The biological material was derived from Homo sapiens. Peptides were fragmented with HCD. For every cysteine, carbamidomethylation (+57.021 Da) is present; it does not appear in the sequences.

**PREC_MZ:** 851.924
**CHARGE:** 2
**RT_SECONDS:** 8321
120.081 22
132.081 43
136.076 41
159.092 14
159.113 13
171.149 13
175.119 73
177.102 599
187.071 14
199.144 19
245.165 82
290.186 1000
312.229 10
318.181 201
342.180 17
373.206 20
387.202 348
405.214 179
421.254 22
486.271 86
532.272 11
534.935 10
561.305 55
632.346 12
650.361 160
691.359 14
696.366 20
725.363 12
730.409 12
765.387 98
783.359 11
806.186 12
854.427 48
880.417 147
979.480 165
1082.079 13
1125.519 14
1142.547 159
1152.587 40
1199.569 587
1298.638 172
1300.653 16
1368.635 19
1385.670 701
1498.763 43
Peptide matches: {"[+43.0058]-FITVGYVDDTQFVR": "99%"}
Modifications: carbamylation on the N-terminus
Theoretical neutral mass: 1701.8362 Da
Precursor neutral mass: 1701.833 Da
Residues whose order the peaks leave open: F1-T3, T10-Q11, F12-V13
Matched peaks:
120.081	imm F
136.076	imm Y
175.119	y1
387.202	b3-18
405.214	b3
421.254	y3
486.271	b4-18
561.305	b5
632.346	y5-18
650.361	y5
765.387	y6
880.417	y7
979.480	y8
1125.519	y9-17
1142.547	y9
1199.569	y10
1298.638	y11